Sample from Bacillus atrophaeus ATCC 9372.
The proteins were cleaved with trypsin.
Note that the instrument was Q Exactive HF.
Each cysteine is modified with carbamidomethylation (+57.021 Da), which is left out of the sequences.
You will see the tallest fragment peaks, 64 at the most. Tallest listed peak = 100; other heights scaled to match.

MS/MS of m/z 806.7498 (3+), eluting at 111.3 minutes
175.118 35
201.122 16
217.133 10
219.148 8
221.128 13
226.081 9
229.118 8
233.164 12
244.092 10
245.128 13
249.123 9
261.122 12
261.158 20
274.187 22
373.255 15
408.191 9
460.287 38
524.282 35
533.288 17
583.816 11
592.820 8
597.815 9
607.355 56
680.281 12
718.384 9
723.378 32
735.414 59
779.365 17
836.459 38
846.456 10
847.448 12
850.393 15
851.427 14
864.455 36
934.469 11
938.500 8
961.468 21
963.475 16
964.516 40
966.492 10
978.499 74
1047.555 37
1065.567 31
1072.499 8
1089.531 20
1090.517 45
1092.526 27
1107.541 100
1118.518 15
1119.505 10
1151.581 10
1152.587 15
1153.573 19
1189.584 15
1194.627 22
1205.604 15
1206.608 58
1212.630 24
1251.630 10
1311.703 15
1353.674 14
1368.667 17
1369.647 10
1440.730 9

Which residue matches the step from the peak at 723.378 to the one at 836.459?
A difference of 113.081 is observed; it matches leucine or isoleucine (L/I), residue mass 113.084.

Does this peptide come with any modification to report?
Nope.

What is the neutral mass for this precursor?
2417.228 Da, where the mass equals 3 times (m/z − 1.00728).

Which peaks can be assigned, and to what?
175.12 = y(1) +R, 274.19 = y(2) +V, 373.26 = y(3) +V, 460.29 = y(4) +S, 607.36 = y(5) +F, 735.41 = y(6) +Q, 864.46 = y(7) +E, 978.50 = y(8) +N, 1107.54 = y(9) +E, 1206.61 = y(10) +V, 1353.67 = y(11) +F, 201.12 = b(2) +LS, 723.38 = b(7), 836.46 = b(8) +I, 964.52 = b(9) +Q, 1065.57 = b(10) +T, 533.29 = b(10)²⁺, 1212.63 = b(11) +F, 1311.70 = b(12) +V, 718.38 = y(6)-NH3, 961.47 = y(8)-NH3, 1089.53 = y(9)-H2O, 1090.52 = y(9)-NH3, 1189.58 = y(10)-NH3, 1047.56 = b(10)-H2O, 524.28 = b(10)-H2O²⁺, 1194.63 = b(11)-H2O, 597.82 = b(11)-H2O²⁺, 221.13 = int(TF-CO), 226.08 = int(EN-H2O), 229.12 = int(VE), 244.09 = int(EN), 249.12 = int(TF)

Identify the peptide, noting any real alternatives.
1. LSNISHAIQTFVENEQFSVVR (confidence 99%)

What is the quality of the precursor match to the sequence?
By calculation the m/z is 806.7519, which means an error of -2.6 ppm.

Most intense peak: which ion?
Ion y(9) is the peak at m/z 1107.541: the last 9 residues (ENEQFSVVR), charge 1+.

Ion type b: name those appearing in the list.
b2, b7, b8, b9, b10, b11 and b12.